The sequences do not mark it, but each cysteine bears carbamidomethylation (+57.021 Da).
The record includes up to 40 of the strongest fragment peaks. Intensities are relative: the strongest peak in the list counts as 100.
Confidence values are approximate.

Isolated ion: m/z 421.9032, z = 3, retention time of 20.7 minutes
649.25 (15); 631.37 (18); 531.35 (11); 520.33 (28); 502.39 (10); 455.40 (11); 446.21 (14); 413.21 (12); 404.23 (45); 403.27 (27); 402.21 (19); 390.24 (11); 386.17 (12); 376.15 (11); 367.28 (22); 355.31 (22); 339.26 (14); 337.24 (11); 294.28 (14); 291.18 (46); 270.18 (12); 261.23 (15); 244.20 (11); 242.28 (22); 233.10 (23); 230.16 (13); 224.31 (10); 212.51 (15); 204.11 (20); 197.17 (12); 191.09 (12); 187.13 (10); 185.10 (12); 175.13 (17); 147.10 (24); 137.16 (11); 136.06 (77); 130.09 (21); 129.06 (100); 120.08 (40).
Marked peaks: 147.10 y(1) | 204.11 y(2) | 291.18 y(3) | 520.33 y(5) | 649.25 y(6) | 455.40 y(8)++ | 242.28 b(2) | 355.31 b(3) | 129.06 y(1)-H2O | 187.13 y(2)-NH3 | 402.21 y(4)-NH3 | 337.24 b(3)-H2O | 136.06 immonium Y
Candidate peptides:
* LKIPYETQSGK (very high, 99%)
Modified residues: none
Elemental formula: C57H94N14O18
Calculated monoisotopic mass: 1262.6871 Da
Cleavages seen: 7 of 10
Protein match: Chaperone protein DnaJ (dnaJ, O32465)
Order taken from the database: L1-K2, P4-Y5, T7-Q8

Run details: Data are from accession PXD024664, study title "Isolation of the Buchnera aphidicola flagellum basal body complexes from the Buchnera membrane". This sample is of Buchnera aphidicola str. APS (Acyrthosiphon pisum) origin. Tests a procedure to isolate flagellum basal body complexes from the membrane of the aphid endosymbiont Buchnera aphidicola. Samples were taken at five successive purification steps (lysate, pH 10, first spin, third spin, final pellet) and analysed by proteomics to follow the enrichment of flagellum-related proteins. Buchnera cells isolated from pea aphids, lysed (lysozyme, EDTA, Triton, DNase), pH 10, 5000g spins, 30,000g pellet in TET buffer; SDS-PAGE bands excised; C18 nanoLC-MS/MS on Orbitrap Fusion, HCD; SEQUEST/Proteome Discoverer. Conditions of this sample: strain: APS (symbiont of Acyrthosiphon pisum); material: Buchnera cells isolated from pea aphids; host: Acyrthosiphon pisum line LSR1, 4th instar. The proteins underwent trypsin digestion. Acquisition was done on Orbitrap Fusion. Fragment masses are of low resolution, good to about 0.5 m/z.